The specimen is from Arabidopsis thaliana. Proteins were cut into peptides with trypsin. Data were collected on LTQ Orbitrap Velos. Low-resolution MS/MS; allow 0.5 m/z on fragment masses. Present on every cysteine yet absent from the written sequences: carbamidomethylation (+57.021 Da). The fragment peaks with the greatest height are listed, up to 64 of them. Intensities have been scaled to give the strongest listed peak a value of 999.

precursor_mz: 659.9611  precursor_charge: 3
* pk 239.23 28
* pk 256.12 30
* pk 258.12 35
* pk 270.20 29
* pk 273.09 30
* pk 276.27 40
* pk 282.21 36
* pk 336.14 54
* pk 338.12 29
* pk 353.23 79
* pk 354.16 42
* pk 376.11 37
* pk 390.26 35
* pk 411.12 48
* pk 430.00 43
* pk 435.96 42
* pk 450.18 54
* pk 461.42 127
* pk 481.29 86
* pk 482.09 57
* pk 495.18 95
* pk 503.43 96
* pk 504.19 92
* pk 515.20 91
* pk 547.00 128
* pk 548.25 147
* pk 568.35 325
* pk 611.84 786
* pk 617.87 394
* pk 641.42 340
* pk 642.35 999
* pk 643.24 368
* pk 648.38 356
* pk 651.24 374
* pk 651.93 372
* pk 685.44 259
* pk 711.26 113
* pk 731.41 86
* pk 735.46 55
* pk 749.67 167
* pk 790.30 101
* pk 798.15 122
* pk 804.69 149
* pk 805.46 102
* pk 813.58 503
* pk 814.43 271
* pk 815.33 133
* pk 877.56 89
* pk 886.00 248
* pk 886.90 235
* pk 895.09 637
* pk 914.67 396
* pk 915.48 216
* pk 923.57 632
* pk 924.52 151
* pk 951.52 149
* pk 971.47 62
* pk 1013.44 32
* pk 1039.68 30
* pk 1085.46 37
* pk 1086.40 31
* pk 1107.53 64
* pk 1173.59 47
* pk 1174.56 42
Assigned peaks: 611.84 b12²⁺ | 895.09 b16²⁺ | 923.57 b17²⁺ | 813.58 b15²⁺ | 914.67 b17-H2O²⁺ | 568.35 b11²⁺ | 685.44 b13²⁺ | 886.00 b16-H2O²⁺ | 749.67 b14²⁺ | 798.15 y14²⁺ | 495.18 b10-H2O²⁺ | 481.29 y4 | 353.23 y3 | 971.47 y8 | 735.46 b7 | 336.14 y3-NH3 | 1085.46 y9 | 1086.40 y9 13C
Suggested sequence: GPQTVHDASNQSFQQYGN - 99%
Modifications: none
Calculated mass: 1976.8613 Da
Bonds covered: 11 of 17
Cleavage: one end was not made by the enzyme